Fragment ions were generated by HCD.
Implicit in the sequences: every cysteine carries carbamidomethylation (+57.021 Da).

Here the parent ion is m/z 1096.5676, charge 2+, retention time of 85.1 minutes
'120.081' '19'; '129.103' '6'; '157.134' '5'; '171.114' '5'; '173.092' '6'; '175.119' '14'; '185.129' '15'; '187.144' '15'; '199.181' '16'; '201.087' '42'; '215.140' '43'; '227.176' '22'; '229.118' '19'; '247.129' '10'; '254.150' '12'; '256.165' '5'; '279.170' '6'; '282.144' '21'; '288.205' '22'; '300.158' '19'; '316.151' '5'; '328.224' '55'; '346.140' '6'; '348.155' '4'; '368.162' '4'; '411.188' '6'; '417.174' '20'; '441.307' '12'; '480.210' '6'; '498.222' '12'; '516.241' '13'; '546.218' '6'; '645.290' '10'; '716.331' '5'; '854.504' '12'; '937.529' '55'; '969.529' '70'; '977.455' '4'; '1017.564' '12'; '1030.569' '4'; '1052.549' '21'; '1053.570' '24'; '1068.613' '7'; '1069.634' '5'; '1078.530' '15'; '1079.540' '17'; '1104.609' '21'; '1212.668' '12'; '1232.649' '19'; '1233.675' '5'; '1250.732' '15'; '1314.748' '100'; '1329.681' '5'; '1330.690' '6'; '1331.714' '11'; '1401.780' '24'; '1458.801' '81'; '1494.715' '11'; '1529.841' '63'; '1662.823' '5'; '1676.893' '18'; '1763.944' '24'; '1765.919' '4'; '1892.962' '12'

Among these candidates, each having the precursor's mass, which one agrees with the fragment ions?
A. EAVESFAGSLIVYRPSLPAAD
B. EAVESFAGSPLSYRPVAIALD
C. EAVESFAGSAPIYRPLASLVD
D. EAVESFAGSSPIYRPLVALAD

EAVESFAGSPLSYRPVAIALD, option B. A count of matched b and y ions gives 9 for A, 14 for B, 9 for C and 12 for D.

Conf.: 0.99
Fragment ions:
120.081	immonium F
157.134	internal AI-CO
171.114	internal AV
173.092	a2
185.129	internal AI
201.087	b2
229.118	y2-H2O
247.129	y2
256.165	internal AIA
282.144	b3-H2O
300.158	b3
316.151	internal VES
411.188	b4-H2O
498.222	b5-H2O
645.290	b6-H2O
716.331	b7-H2O
854.504	y8
1017.564	y9
1104.609	y10
1314.748	y12
1401.780	y13
1458.801	y14
1494.715	b14
1529.841	y15
1676.893	y16
1763.944	y17
1892.962	y18